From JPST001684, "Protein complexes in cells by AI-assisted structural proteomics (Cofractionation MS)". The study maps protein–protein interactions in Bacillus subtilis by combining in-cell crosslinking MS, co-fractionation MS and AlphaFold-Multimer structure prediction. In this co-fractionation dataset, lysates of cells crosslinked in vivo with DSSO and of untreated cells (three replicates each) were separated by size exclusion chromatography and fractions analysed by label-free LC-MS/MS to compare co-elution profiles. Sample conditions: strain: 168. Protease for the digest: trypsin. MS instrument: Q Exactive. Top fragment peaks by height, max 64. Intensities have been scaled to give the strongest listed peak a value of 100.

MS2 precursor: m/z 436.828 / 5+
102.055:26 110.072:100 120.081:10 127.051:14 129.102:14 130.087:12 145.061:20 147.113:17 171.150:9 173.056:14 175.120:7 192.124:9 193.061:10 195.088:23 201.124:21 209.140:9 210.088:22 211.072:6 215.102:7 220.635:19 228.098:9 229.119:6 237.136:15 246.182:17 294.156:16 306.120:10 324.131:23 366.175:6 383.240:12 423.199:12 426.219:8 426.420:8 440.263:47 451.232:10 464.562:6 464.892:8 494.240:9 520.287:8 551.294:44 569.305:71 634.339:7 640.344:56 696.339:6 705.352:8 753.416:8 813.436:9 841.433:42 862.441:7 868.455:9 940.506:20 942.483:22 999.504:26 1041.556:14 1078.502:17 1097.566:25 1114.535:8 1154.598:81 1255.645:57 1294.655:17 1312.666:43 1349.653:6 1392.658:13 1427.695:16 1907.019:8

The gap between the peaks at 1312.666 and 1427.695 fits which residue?
Taking the difference yields 115.029, in agreement with aspartate (D), residue mass 115.027.

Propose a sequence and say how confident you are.
DGTGVRDYIHVVDLAEGHVK, 0.99

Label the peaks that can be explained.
{"110.07": "Imm-H", "569.31": "y5", "640.34": "y6", "440.26": "y4", "551.29": "y5-H2O", "1312.67": "b12", "102.06": "Imm-E", "324.13": "EGH internal", "195.09": "GH internal", "201.12": "DL-CO internal", "145.06": "a2", "220.64": "y4 2+", "147.11": "y1", "246.18": "y2", "1294.66": "b12-H2O", "1427.70": "b13", "294.16": "GHV internal", "237.14": "HV internal", "129.10": "y1-H2O", "173.06": "b2", "423.20": "EGHV internal", "383.24": "y3", "130.09": "y1-NH3", "306.12": "EGH-H2O internal", "451.23": "HVVD internal", "209.14": "HV-CO internal", "192.12": "y3 2+", "868.46": "y8", "426.22": "y8-NH3 2+", "705.35": "b13-H2O 2+", "1907.02": "y17", "1114.54": "b10", "215.10": "VD internal", "229.12": "DL internal"}

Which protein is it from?
UDP-glucose 4-epimerase (galE, P55180), residues 225 to 244.